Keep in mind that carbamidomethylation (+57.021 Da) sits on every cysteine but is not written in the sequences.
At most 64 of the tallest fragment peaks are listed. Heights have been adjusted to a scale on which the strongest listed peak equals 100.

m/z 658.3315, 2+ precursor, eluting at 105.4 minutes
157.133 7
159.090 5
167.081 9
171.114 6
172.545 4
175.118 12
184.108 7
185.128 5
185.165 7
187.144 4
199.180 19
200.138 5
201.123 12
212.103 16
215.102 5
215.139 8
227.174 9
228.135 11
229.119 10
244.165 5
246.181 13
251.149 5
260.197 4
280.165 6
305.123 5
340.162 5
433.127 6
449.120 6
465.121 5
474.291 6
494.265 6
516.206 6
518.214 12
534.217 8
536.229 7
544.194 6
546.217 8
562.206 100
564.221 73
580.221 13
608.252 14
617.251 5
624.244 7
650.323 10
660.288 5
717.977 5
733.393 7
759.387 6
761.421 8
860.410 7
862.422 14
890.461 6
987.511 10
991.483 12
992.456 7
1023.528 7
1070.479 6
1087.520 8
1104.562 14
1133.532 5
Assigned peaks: 246.181: y2, 474.291: y4, 733.393: y6, 862.422: y7, 991.483: y8, 1104.562: y9, 212.103: b2, 1070.479: b9, 1087.520: y9-17, 184.108: a2
Top candidate: PNLEECVLDVK [99%]
PTMs: only the fixed ones
Calculated mass: 1314.6490 Da
Share of listed intensity explained: 16%
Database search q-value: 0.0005
Source protein: Nuclease SbcCD subunit D (sbcD, O67727)
Position in protein: 108-118
Precursor neutral mass: 1314.648 Da
Order not fixed by the main ion series: P1-N2, C6-V7, L8-D9, V10-K11

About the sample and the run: The sample was prepared from Aquifex aeolicus. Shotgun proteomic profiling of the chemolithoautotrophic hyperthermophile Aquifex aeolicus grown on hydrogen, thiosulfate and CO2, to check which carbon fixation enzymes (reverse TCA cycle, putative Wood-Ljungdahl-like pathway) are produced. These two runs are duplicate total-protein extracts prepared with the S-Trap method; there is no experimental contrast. Experimental condition: strain: VF5; material: cells; medium: SME mineral medium with thiosulfate under H2/CO2; time: late exponential phase; extract: total protein extract (5% SDS), S-Trap digestion. Proteins were proteolysed with trypsin. Run on Q Exactive, fragmented with HCD.